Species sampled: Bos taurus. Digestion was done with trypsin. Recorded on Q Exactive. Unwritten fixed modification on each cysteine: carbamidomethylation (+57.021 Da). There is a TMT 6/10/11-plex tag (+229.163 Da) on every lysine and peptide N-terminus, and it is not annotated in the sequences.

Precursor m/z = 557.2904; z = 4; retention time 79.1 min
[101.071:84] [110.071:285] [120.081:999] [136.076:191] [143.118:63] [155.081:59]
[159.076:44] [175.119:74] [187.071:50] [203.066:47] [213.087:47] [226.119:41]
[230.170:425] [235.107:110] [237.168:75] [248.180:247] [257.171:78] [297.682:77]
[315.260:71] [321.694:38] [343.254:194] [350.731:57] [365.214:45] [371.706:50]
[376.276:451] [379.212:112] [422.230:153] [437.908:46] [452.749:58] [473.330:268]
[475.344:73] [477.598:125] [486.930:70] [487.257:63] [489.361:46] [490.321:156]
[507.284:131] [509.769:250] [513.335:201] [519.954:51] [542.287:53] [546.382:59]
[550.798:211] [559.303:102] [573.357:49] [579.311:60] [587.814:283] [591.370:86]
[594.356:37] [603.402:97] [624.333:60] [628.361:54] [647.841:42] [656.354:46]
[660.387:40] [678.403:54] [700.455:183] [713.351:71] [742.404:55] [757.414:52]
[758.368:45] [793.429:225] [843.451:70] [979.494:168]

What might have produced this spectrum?
IFTSDADFSGITNDHK
Conf.: almost certain, 99%
Other candidates: none found

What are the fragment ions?
H immonium: 110.071
F immonium: 120.081
internal-DA-CO: 159.076
internal-DA: 187.071
internal-SD: 203.066
tag ion: 230.170
internal-FS: 235.107
y(2) 2+: 257.171
a(1): 315.260
b(1): 343.254
y(4) 2+: 371.706
y(1): 376.276
y(5) 2+: 422.230
b(2): 490.321
y(7) 2+: 507.284
y(2): 513.335
y(8)-NH3 2+: 542.287
y(8) 2+: 550.798
b(3)-H2O: 573.357
b(3): 591.370
y(9) 2+: 624.333
y(3): 628.361
b(4)-H2O: 660.387
b(4): 678.403
y(4): 742.404
b(5): 793.429
y(5): 843.451
b(7): 979.494
Likely co-fragmented peptide: VHQYFNVGLIQPGAVK (4+), giving y(2) 475.344, y(3) 546.382, b(3) 594.356, y(4) 603.402, y(5) 700.455, b(4) 757.414